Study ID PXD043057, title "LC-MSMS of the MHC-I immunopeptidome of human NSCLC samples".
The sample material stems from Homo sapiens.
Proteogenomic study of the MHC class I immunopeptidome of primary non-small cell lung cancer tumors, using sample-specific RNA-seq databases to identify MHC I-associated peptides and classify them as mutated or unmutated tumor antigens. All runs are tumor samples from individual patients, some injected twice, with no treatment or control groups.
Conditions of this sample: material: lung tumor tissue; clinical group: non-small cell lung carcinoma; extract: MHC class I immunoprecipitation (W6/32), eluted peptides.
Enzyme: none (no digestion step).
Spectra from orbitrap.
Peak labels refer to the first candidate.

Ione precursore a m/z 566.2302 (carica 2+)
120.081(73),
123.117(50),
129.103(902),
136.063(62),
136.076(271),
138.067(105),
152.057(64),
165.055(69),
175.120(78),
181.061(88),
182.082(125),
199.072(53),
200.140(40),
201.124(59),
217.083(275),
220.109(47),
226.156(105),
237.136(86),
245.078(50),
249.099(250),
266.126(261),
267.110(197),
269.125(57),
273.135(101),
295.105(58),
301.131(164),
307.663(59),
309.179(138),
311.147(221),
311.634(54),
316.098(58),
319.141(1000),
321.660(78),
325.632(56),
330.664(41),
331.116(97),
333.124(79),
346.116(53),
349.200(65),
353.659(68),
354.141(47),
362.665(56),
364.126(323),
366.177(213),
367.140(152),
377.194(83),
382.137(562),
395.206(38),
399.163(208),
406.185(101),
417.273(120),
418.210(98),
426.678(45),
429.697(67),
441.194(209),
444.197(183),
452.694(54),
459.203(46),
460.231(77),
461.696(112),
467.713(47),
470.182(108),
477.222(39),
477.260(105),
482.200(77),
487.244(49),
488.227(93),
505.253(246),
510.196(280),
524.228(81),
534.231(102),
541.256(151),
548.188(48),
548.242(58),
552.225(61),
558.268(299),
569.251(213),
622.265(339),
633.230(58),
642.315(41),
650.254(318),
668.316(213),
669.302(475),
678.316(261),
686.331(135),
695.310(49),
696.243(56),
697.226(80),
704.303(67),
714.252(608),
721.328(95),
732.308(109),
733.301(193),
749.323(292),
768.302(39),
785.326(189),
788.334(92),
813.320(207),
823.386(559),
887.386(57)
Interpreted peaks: 319.14 is y2 | 714.25 is b6 | 382.14 is b3 | 823.39 is y7-64 | 622.27 is y5 | 364.13 is b3-18 | 650.25 is b6-64 | 558.27 is y5-64 | 749.32 is b7-64 | 510.20 is b4 | 217.08 is a2 | 136.08 is imm Y | 441.19 is int GM[+15.9949]VH | 813.32 is b7 | 733.30 is y6-17 | 785.33 is a7 | 444.20 is y7^2 | 301.13 is y2-18 | 686.33 is y6-64 | 182.08 is y1 | 470.18 is int HQGM[+15.9949] | 534.23 is precursor-64^2 | 418.21 is y3 | 697.23 is b6-17 | 333.12 is int QGM[+15.9949] | 482.20 is a4 | 887.39 is y7 | 696.24 is b6-18 | 311.63 is y5^2 | 245.08 is b2 | 354.14 is a3
Top hit: DEHQGM[+15.9949]VHY [0.99]
Modifications: oxidation on M6
Elemental formula: C47H66N14O17S
Calculated monoisotopic mass: 1130.4451 Da
Intensity explained: 48%
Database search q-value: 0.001
Taxon: Homo sapiens
Order not fixed by the main ion series: D1-E2, G5-M6